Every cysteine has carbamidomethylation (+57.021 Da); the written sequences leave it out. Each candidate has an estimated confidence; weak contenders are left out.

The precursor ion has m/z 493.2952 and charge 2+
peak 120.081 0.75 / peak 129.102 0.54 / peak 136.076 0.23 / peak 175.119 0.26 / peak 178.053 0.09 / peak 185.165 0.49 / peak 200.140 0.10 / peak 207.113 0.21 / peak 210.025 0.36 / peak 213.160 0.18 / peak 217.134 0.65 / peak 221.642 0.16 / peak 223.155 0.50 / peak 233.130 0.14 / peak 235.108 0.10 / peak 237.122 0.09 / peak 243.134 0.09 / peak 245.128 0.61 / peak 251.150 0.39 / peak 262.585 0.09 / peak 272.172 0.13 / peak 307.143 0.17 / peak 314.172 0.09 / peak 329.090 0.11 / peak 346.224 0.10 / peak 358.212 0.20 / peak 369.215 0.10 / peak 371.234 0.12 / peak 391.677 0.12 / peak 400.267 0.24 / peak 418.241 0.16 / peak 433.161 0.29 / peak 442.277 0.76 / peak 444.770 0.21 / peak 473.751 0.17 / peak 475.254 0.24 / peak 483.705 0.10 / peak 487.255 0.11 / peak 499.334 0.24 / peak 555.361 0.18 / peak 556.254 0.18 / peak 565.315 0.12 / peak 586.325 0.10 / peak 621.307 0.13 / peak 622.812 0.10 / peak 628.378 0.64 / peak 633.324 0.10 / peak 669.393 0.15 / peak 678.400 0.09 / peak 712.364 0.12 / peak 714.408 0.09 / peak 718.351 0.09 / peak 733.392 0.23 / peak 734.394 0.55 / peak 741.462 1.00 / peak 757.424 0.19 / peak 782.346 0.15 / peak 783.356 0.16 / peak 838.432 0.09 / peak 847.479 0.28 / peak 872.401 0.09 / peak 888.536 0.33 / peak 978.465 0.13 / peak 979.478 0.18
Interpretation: PFIEVKPR (very strong, 99%)
PTMs: none
Theoretical neutral mass: 984.5757 Da
Precursor mass error: +0.2 ppm
Source protein: Small ribosomal subunit protein uS7 (rpsG, Q3ZZM7)
Residues: 71-78
Precursor neutral mass: 984.576 Da
Specificity: one end was not made by the enzyme
Peaks accounted for: y1 (175.119), y2 (272.172), y3 (400.267), y4 (499.334), y5 (628.378), y6 (741.462), y6++ (371.234), y7 (888.536), y7++ (444.770), b2 (245.128), b3 (358.212), b4 (487.255), b5 (586.325), a2 (217.134), imm(F) (120.081)

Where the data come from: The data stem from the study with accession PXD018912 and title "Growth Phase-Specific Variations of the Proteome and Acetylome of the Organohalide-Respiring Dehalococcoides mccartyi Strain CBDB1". Source species: Dehalococcoides mccartyi CBDB1. Experimental condition: strain: CBDB1; material: cells; medium: carbonate-buffered synthetic medium with acetate, hydrogen and 1,2,3-trichlorobenzene. Proteins were subjected to digestion with trypsin.